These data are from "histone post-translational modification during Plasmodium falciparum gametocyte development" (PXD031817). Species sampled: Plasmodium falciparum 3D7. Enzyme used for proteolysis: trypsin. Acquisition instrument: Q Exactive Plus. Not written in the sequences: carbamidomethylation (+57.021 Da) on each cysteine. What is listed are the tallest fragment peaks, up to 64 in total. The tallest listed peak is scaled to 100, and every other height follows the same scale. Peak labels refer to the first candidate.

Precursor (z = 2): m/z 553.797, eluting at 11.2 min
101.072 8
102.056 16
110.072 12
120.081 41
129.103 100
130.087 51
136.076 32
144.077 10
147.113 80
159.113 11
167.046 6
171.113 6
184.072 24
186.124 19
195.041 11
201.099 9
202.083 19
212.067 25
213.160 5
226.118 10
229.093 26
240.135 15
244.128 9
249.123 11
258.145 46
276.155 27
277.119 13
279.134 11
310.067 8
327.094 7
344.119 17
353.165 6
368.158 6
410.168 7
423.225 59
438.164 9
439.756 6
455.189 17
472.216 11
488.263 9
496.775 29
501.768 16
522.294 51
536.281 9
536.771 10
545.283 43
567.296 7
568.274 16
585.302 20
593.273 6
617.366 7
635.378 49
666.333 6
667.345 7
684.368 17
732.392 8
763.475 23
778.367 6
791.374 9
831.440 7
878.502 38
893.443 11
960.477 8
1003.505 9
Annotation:
mz,ion
102.056,Imm-E
120.081,Imm-F
129.103,y1-H2O
130.087,y1-NH3
147.113,y1
201.099,a2
212.067,b2-NH3
213.160,IV internal
229.093,b2
244.128,DK internal
249.123,FE-CO internal
258.145,y2-H2O
276.155,y2
277.119,FE internal
327.094,b3-NH3
344.119,b3
423.225,y3
439.756,y7²⁺
455.189,b4-NH3
472.216,b4
488.263,y8-NH3²⁺
496.775,y8²⁺
522.294,y4
545.283,precursor-NH3²⁺
567.296,b5-H2O
568.274,b5-NH3
585.302,b5
617.366,y5-H2O
635.378,y5
667.345,b6-NH3
684.368,b6
763.475,y6
831.440,b7
878.502,y7
960.477,b8
Best match: NNDKIVFEK 0.99
Molecular formula: C49H79N13O16
Matched intensity: 74%
Cleavages seen: 8 of 8
Protein: DnaJ protein, putative (PF3D7_0629200, C6KTC7)
Residues: 257-265
Measured neutral mass: 1105.579 Da
Residues whose order the peaks leave open: none